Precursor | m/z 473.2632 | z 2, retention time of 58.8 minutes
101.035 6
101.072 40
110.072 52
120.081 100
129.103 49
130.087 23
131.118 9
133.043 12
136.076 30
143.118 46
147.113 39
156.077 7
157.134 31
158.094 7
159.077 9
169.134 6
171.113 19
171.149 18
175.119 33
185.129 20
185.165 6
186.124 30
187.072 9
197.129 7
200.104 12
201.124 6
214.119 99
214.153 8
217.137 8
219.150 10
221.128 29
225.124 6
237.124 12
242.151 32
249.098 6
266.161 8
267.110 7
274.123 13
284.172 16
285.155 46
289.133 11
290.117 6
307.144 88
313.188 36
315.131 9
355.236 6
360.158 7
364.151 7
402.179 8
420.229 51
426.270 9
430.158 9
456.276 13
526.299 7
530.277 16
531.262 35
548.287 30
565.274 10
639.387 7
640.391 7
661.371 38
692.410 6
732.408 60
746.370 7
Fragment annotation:
y1 +K	147.11
y2 +C(+57.02)	307.14
y3 +L	420.23
y4 +Q	548.29
y5 +L	661.37
y6 +A	732.41
b1 +(+43.01)-G	101.04
b2 +I	214.12
b3 +A	285.16
b5 +LQ	526.30
b6 +L	639.39
y1-H2O	129.10
y1-NH3	130.09
y2-H2O	289.13
y2-NH3	290.12
y4-H2O	530.28
y4-NH3	531.26
a2	186.12
IA-CO internal	157.13
IA internal	185.13
LQ internal	242.15
LC(+57.02) internal	274.12
ALQ internal	313.19
LQL internal	355.24
QLC(+57.02) internal	402.18
IALQ internal	426.27
immonium Q	101.07
immonium C(cam)	133.04
Suggested sequence: (+43.01)-GIALQLC(+57.02)K
Conf.: 0.99
Other candidates: none in contention
Formula: C40H72N12O12S; Calculated mass: 944.5113 Da; Error: +0.5 ppm; Cleavages seen: 7 of 7; Protein's organism: Homo sapiens

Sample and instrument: Sample organism: Homo sapiens. Digested with trypsin. Acquired with HCD fragmentation.